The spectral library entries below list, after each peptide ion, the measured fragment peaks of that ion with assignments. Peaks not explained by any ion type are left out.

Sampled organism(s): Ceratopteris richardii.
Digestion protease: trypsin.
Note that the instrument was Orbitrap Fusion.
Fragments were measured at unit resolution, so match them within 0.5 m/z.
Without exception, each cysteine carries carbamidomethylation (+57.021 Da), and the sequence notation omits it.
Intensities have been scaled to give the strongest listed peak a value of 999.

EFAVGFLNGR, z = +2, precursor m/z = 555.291
277.12 ... 39 [b2]; 330.11 ... 96 [b3-H2O]; 346.20 ... 174 [y3]; 348.13 ... 92 [b3];
381.69 ... 56 [y7++]; 417.28 ... 64 [y8++]; 419.29 ... 43 [a4]; 429.19 ... 282 [b4-H2O];
447.19 ... 167 [b4]; 459.26 ... 370 [y4]; 460.34 ... 76 [y4 isotope]; 486.27 ... 141 [b5-H2O];
504.24 ... 53 [b5]; 546.37 ... 285 [p-H2O++]; 606.38 ... 161 [y5]; 607.30 ... 47 [y5 isotope];
633.28 ... 222 [b6-H2O]; 634.30 ... 85 [b6-H2O isotope]; 651.37 ... 74 [b6]; 663.31 ... 999 [y6];
664.26 ... 316 [y6 isotope]; 762.36 ... 164 [y7]; 763.31 ... 62 [y7 isotope]; 764.41 ... 54 [b7];
833.40 ... 136 [y8]; 834.41 ... 55 [y8 isotope]
Assignment confidence: 99%

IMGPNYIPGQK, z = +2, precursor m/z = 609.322
429.21 ... 849 [y4]; 430.22 ... 334 [y4 isotope]; 458.87 ... 203 [y8++]; 487.27 ... 896 [y9++];
542.14 ... 129 [y5]; 552.97 ... 438 [y10++]; 600.42 ... 999 [p-H2O++]; 659.19 ... 106 [b6-NH3];
772.35 ... 261 [b7-NH3]; 773.30 ... 115 [b7-NH3 isotope]; 789.34 ... 487 [b7]; 790.36 ... 312 [b7 isotope];
916.52 ... 189 [y8]; 973.43 ... 676 [y9]
Assignment confidence: 99%